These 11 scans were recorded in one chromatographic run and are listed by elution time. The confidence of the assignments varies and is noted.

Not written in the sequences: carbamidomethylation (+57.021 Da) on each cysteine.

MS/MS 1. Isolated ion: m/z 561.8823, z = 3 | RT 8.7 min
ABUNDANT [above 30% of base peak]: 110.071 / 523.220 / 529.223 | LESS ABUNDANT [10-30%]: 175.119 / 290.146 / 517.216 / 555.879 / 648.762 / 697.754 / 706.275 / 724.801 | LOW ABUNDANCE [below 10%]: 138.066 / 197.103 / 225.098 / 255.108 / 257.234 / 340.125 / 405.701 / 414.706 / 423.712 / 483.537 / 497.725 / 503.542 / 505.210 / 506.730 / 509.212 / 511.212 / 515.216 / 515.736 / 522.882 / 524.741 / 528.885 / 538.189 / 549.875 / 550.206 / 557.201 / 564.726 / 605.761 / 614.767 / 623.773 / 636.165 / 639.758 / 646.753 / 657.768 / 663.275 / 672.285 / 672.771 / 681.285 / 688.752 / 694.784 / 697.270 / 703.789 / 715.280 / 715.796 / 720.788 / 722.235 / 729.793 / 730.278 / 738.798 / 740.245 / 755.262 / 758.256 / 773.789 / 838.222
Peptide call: HSDT[+79.9663]DSDRREDDR (0.50); alternatively HSDTDS[+79.9663]DRREDDR (0.45)
Too few site-determining ions to place the modification firmly.
Protein: Translocation protein SEC62 (SEC62, Q99442) | Neutral mass: 1682.625 Da
Identified fragments (top candidate): 110.071 (immonium H), 175.119 (y1), 197.103 (a2), 225.098 (b2), 290.146 (y2), 340.125 (b3), 414.706 (y6-H2O 2+), 423.712 (y6 2+), 515.736 (y8-H2O 2+), 524.741 (y8 2+), 529.223 (precursor-H3PO4 3+), 538.189 (b5-H3PO4), 555.879 (precursor-H2O 3+), 623.773 (y10-H3PO4 2+), 636.165 (b5), 648.762 (b11-H3PO4 2+), 681.285 (y11-H3PO4 2+), 688.752 (b11-H2O 2+), 697.754 (b11 2+), 706.275 (b12-H3PO4 2+), 724.801 (y12-H3PO4 2+), 730.278 (y11 2+), 740.245 (b7-H3PO4), 755.262 (b12 2+), 773.789 (y12 2+), 838.222 (b7)

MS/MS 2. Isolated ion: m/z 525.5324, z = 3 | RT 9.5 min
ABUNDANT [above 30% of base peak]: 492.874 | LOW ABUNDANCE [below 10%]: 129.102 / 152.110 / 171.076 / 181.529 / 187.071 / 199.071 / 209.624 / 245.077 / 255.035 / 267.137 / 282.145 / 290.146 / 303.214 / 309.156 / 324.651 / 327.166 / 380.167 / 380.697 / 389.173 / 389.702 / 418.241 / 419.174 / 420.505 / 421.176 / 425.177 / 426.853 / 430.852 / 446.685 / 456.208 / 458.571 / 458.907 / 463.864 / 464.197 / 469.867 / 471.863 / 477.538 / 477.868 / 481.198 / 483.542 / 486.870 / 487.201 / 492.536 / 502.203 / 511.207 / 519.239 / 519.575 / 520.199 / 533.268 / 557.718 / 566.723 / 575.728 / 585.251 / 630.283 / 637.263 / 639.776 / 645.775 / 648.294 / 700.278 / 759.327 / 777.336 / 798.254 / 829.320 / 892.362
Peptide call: S[+79.9663]EKEEDEDDDRK (0.95)
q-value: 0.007 | Protein: Cell division cycle and apoptosis regulator protein 1 (CCAR1, Q8IX12) | Neutral mass: 1573.575 Da
Identified fragments: 129.102 (y1-H2O), 152.110 (y2 2+), 199.071 (b2-H3PO4), 209.624 (y3 2+), 245.077 (internal-ED), 267.137 (y4 2+), 303.214 (y2), 324.651 (y5 2+), 327.166 (b3-H3PO4), 380.167 (y6-H2O 2+), 389.173 (y6 2+), 418.241 (y3), 426.853 (y10 3+), 446.685 (y7 2+), 456.208 (b4-H3PO4), 469.867 (y11 3+), 492.874 (precursor-H3PO4 3+), 502.203 (y8-H2O 2+), 511.207 (y8 2+), 533.268 (y4), 566.723 (y9-H2O 2+), 575.728 (y9 2+), 585.251 (b5-H3PO4), 630.283 (y5-H2O), 639.776 (y10 2+), 648.294 (y5), 700.278 (b6-H3PO4), 759.327 (y6-H2O), 777.336 (y6), 798.254 (b6), 829.320 (b7-H3PO4), 892.362 (y7)

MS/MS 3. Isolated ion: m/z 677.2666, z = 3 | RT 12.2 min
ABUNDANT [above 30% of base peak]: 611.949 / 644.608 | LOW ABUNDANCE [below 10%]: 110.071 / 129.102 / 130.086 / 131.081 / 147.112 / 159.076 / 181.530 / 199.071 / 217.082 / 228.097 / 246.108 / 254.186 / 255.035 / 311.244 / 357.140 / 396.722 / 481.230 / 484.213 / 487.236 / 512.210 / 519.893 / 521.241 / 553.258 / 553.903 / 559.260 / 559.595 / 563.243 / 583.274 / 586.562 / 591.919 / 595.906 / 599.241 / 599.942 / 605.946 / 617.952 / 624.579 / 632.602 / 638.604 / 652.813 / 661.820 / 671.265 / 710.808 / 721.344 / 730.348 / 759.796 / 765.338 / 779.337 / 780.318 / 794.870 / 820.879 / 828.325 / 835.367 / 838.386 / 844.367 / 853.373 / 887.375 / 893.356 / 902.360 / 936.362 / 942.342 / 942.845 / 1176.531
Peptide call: SASEHSS[+79.9663]SAESERS[+79.9663]YKK (0.25); alternatively SASEHSSSAES[+79.9663]ERS[+79.9663]YKK (0.20); alternatively SASEHSSS[+79.9663]AESERS[+79.9663]YKK (0.15); alternatively SASEHSS[+79.9663]SAES[+79.9663]ERSYKK (0.05)
Too few site-determining ions to place the modification firmly.
Neutral mass: 2028.778 Da
Identified fragments (top candidate): 110.071 (immonium H), 129.102 (y1-H2O), 130.086 (y1-NH3), 131.081 (a2), 147.112 (y1), 159.076 (b2), 199.071 (internal-SE-H2O), 217.082 (internal-SE), 228.097 (b3-H2O), 246.108 (b3), 255.035 (internal-SS[+79.9663]), 357.140 (b4-H2O), 396.722 (y6-H3PO4 2+), 484.213 (a5), 512.210 (b5), 599.241 (b6), 624.579 (y15 3+), 644.608 (precursor-H3PO4 3+), 671.265 (precursor-H2O 3+), 710.808 (y12-H3PO4 2+), 759.796 (y12 2+), 779.337 (y13-H3PO4 2+), 828.325 (y13 2+), 887.375 (y15-H3PO4 2+), 893.356 (b16-H3PO4 2+), 936.362 (y15 2+), 942.342 (b16 2+), 942.845 (b16 2+ 13C)

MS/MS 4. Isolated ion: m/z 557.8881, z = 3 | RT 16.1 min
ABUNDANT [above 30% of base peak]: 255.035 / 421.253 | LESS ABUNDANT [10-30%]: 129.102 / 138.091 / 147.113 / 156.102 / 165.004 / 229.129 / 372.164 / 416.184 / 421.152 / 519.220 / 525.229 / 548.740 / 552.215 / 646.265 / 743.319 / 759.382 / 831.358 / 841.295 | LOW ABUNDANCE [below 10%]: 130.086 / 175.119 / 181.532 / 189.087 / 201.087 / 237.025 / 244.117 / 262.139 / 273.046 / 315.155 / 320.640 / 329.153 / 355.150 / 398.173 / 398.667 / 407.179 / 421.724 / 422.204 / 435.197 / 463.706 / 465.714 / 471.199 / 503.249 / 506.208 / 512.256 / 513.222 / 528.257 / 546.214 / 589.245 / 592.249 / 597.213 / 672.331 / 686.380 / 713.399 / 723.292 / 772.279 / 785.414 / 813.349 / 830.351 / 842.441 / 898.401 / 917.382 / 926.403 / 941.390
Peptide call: KFDHESSPGT[+79.9663]DEDK (0.98)
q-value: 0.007 | Protein: Peptidyl-prolyl cis-trans isomerase G (PPIG, Q13427) | Neutral mass: 1670.642 Da
Identified fragments: 129.102 (y1-H2O), 130.086 (y1-NH3), 147.113 (y1), 262.139 (y2), 320.640 (b5-NH3 2+), 329.153 (b5 2+), 372.164 (y7-H3PO4 2+), 407.179 (b7-H2O 2+), 416.184 (b7 2+), 421.152 (y7 2+), 506.208 (y4), 525.229 (precursor-H3PO4 3+), 528.257 (b4), 552.215 (precursor-NH3 3+), 589.245 (y5-H3PO4), 592.249 (b11-H3PO4 2+), 646.265 (y6-H3PO4), 723.292 (y13-H3PO4 2+), 743.319 (y7-H3PO4), 772.279 (y13 2+), 813.349 (b7-H2O), 830.351 (y8-H3PO4), 831.358 (b7), 841.295 (y7), 917.382 (y9-H3PO4)

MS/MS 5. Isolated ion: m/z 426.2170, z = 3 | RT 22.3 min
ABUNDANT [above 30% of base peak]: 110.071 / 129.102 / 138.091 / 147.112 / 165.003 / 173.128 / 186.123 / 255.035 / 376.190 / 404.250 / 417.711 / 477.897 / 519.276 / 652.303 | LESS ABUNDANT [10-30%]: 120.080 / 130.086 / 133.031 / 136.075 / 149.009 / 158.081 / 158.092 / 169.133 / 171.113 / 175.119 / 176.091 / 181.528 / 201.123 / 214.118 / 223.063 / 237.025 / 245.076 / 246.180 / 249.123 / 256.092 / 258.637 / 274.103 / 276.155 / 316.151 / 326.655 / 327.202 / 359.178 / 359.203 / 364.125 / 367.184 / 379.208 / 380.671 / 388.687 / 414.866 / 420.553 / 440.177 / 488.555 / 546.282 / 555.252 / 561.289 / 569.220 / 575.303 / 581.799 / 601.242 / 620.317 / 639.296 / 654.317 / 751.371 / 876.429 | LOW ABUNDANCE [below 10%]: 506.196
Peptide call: NASKDEIDSAVK (0.99)
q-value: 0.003 | Protein: Tryptophan--tRNA ligase, cytoplasmic (WARS1, P23381) | Neutral mass: 1275.629 Da
Identified fragments: 129.102 (y1-H2O), 130.086 (y1-NH3), 147.112 (y1), 158.092 (a2), 246.180 (y2), 256.092 (b3-NH3), 404.250 (y4), 519.276 (y5), 546.282 (y10 2+), 581.799 (y11 2+), 876.429 (y8)

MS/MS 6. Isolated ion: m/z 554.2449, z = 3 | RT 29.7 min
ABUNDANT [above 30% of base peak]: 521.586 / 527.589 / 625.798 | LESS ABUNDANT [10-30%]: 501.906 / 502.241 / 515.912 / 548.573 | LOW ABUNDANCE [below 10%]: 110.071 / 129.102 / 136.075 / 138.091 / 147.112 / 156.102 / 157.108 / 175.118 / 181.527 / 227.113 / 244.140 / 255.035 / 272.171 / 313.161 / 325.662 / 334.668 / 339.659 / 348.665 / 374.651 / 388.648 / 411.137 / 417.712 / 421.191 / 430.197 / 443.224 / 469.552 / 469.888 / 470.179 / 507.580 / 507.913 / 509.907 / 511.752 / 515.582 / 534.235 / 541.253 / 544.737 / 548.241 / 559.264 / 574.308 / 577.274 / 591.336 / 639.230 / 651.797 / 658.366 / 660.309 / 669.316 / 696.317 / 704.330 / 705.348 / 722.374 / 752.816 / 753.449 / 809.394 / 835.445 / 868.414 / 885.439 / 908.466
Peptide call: SRS[+79.9663]PMHYMYRPR (0.99)
Protein: Zinc finger protein 638 (ZNF638, Q14966) | Neutral mass: 1659.713 Da
Identified fragments: 110.071 (immonium H), 136.075 (immonium Y), 157.108 (y1-H2O), 175.118 (y1), 227.113 (b2-NH3), 244.140 (b2), 272.171 (y2), 313.161 (b3-H3PO4), 339.659 (b6-H3PO4 2+), 388.648 (b6 2+), 411.137 (b3), 421.191 (b7-H3PO4 2+), 443.224 (y6 2+), 470.179 (b7 2+), 511.752 (y7 2+), 521.586 (precursor-H3PO4 3+), 541.253 (b5-H3PO4), 548.241 (precursor-H2O 3+), 548.573 (precursor-NH3 3+), 574.308 (y4-NH3), 577.274 (y8 2+), 591.336 (y4), 625.798 (y9 2+), 639.230 (b5), 660.309 (y10-H3PO4 2+), 705.348 (y5-NH3), 722.374 (y5), 868.414 (y6-NH3), 885.439 (y6)

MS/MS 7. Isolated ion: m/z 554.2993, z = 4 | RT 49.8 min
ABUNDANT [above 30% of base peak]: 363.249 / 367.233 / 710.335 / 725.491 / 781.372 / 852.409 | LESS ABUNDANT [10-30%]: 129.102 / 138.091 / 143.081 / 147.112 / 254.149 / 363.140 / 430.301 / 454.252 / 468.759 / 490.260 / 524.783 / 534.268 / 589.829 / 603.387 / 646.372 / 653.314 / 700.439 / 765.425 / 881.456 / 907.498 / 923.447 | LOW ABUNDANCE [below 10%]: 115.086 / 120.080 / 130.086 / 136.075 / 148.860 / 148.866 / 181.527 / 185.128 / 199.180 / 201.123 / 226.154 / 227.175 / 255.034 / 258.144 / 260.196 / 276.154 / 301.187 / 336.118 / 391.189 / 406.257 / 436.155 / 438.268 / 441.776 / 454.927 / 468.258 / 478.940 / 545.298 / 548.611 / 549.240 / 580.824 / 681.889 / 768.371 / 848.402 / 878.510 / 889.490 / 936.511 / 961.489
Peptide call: VGMS[+79.9663]LVALKKALAAAGYDVEK (0.65)
Neutral mass: 2213.168 Da
Identified fragments: 129.102 (a2), 130.086 (y1-NH3), 136.075 (immonium Y), 147.112 (y1), 258.144 (y2-H2O), 276.154 (y2), 336.118 (internal-GYD), 391.189 (y7 2+), 454.927 (b13 3+), 490.260 (y4), 545.298 (b10-H2O 2+), 580.824 (b11-H2O 2+), 589.829 (b11 2+), 646.372 (b12 2+), 653.314 (y5), 681.889 (b13 2+), 710.335 (y6), 765.425 (y15-H2O 2+), 781.372 (y7), 852.409 (y8), 923.447 (y9), 961.489 (b9-H2O)

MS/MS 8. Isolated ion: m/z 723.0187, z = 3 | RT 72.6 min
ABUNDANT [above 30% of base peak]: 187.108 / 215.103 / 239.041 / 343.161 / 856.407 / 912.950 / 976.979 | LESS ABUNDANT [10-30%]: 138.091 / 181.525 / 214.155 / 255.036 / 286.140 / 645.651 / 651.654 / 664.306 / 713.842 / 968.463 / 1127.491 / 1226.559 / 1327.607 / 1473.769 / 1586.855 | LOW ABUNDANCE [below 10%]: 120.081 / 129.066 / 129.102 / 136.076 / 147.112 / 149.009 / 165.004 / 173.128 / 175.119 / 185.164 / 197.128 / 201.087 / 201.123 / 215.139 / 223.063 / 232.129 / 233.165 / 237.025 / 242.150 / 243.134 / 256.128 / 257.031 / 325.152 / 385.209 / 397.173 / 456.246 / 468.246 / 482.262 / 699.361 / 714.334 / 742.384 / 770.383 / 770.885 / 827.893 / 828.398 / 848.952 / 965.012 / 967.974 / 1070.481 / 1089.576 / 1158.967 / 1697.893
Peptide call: DVQIGDIVTVGECRPLSKT[+79.9663] (0.60); alternatively DVQIGDIVTVGECRPLS[+79.9663]KT (0.40)
Too few site-determining ions to place the modification firmly.
Protein: Small ribosomal subunit protein uS17 (RPS11, P62280) | Neutral mass: 2166.034 Da
Identified fragments (top candidate): 173.128 (internal-VT-CO), 187.108 (a2), 201.123 (internal-VT), 214.155 (internal-QI-CO), 215.103 (b2), 242.150 (internal-QI), 286.140 (internal-IGD), 325.152 (b3-H2O), 343.161 (b3), 385.209 (internal-GDIV), 456.246 (b4), 651.654 (y17 3+), 664.306 (y11 2+), 713.842 (y12 2+), 770.383 (y13 2+), 770.885 (y13 2+ 13C), 827.893 (y14 2+), 828.398 (y14 2+ 13C), 856.407 (y15 2+), 912.950 (y16 2+), 967.974 (y17-H2O 2+), 968.463 (y17-NH3 2+), 976.979 (y17 2+), 1127.491 (y9), 1226.559 (y10), 1327.607 (y11)

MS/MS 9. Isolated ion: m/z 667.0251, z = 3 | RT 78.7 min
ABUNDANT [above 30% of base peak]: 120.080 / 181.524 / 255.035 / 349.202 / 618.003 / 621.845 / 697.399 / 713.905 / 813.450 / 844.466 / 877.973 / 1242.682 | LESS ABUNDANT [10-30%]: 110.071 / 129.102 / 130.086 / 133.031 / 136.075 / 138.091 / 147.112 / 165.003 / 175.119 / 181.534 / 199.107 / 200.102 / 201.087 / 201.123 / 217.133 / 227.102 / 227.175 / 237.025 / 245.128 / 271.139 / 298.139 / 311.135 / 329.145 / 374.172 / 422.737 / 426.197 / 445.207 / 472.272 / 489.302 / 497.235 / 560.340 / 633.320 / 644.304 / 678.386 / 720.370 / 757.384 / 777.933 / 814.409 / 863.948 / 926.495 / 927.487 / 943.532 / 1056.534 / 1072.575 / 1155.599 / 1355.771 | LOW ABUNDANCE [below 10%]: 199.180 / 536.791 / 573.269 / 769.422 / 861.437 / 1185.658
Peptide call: FPEAQALGLEVFHAGTALK (0.99)
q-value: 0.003 | Protein: Trifunctional purine biosynthetic protein adenosine-3 (GART, P22102) | Neutral mass: 1998.053 Da
Identified fragments: 110.071 (immonium H), 120.080 (immonium F), 129.102 (y1-H2O), 130.086 (y1-NH3), 147.112 (y1), 199.107 (internal-PE-CO), 200.102 (internal-AQ), 201.087 (internal-EA), 217.133 (a2), 227.102 (internal-PE), 245.128 (b2), 271.139 (internal-AQA), 298.139 (internal-PEA), 311.135 (internal-EAQ-H2O), 329.145 (internal-EAQ), 349.202 (y7 2+), 374.172 (b3), 422.737 (y8 2+), 426.197 (internal-PEAQ), 445.207 (b4), 472.272 (y9 2+), 489.302 (y5), 497.235 (internal-PEAQA), 536.791 (y10 2+), 560.340 (y6), 573.269 (b5), 618.003 (y18 3+), 621.845 (y12 2+), 644.304 (b6), 678.386 (y13 2+), 697.399 (y7), 713.905 (y14 2+), 720.370 (b13 2+), 757.384 (b7), 769.422 (y15-NH3 2+), 777.933 (y15 2+), 813.450 (y16 2+), 814.409 (b8), 844.466 (y8), 861.437 (b17-H2O 2+), 877.973 (y17 2+), 926.495 (y18 2+), 927.487 (b9), 943.532 (y9), 1056.534 (b10), 1072.575 (y10), 1155.599 (b11), 1185.658 (y11), 1242.682 (y12), 1355.771 (y13)

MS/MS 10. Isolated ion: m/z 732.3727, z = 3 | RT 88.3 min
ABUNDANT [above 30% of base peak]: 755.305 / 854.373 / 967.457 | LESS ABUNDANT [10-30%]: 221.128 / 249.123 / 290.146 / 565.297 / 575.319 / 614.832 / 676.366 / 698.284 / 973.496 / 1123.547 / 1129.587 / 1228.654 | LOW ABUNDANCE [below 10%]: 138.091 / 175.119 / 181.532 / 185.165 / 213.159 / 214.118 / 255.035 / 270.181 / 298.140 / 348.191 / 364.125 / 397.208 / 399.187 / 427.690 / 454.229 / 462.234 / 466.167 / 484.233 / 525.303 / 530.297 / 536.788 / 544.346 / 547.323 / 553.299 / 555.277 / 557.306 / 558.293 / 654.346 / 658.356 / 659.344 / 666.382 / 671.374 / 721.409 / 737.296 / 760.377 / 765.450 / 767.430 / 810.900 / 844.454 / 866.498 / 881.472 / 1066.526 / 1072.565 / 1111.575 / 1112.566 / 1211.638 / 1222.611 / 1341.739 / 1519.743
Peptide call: not identified
Neutral mass: 2194.096 Da

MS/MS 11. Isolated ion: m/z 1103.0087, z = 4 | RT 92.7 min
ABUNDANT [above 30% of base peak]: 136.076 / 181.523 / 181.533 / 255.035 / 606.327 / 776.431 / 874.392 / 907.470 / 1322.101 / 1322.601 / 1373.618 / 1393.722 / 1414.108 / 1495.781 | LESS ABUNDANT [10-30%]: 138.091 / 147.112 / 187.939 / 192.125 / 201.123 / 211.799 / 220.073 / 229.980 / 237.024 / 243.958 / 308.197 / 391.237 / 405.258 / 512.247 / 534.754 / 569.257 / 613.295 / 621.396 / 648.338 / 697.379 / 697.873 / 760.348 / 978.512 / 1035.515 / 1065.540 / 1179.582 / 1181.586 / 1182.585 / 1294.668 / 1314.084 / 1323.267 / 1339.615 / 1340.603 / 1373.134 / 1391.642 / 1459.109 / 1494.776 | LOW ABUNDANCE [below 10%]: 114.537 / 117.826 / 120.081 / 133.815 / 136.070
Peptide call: AAYPDLENPPLLVTPSQQAKFGDYQCNSAM[+15.9949]GIS[+79.9663]QMLKTK selected as M+1 (0.10); alternatively AAYPDLENPPLLVTPS[+79.9663]QQAKFGDYQCN[+0.9840]SAM[+15.9949]GISQMLKTK (0.10); alternatively AAYPDLENPPLLVTPSQQAKFGDY[+79.9663]QCNSAM[+15.9949]GISQMLKTK selected as M+1 (0.05); alternatively AAYPDLENPPLLVTPSQQAKFGDYQCNSAM[+15.9949]GISQMLKT[+79.9663]K selected as M+1 (0.05)
Neutral mass: 4408.006 Da (M+1 peak)
Identified fragments (top candidate): 120.081 (immonium F), 136.076 (immonium Y), 147.112 (y1), 308.197 (internal-PPL), 512.247 (internal-PSQQA), 534.754 (y9-NH3 2+), 569.257 (internal-PDLEN), 613.295 (b6-H2O), 621.396 (internal-PPLLVT), 760.348 (b7), 874.392 (b8), 1181.586 (b11), 1182.585 (b11 13C), 1294.668 (b12), 1373.618 (y12-NH3), 1393.722 (b13), 1494.776 (b14), 1495.781 (b14 13C)

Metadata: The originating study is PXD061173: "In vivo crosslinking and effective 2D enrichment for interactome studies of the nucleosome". Sampled organism(s): Homo sapiens. The study improves an in vivo crosslinking mass spectrometry workflow using the azide-tagged crosslinker DSBSO, combining affinity enrichment on DBCO magnetic beads with size exclusion chromatography to map protein-protein interactions. Whole K562 cells or their nuclear extracts were crosslinked in replicates, and several SEC fractions per sample were analysed by LC-MS. The sample: strain: K562; material: whole cells; treatment: in vivo crosslinking with DSBSO; dose: 2 mM DSBSO; extract: DBCO bead affinity enrichment of crosslinked peptides, size exclusion fractionation; fraction: SEC fraction 10. Enzyme used for proteolysis: trypsin. The instrument was Orbitrap Eclipse, and the fragmentation method was HCD.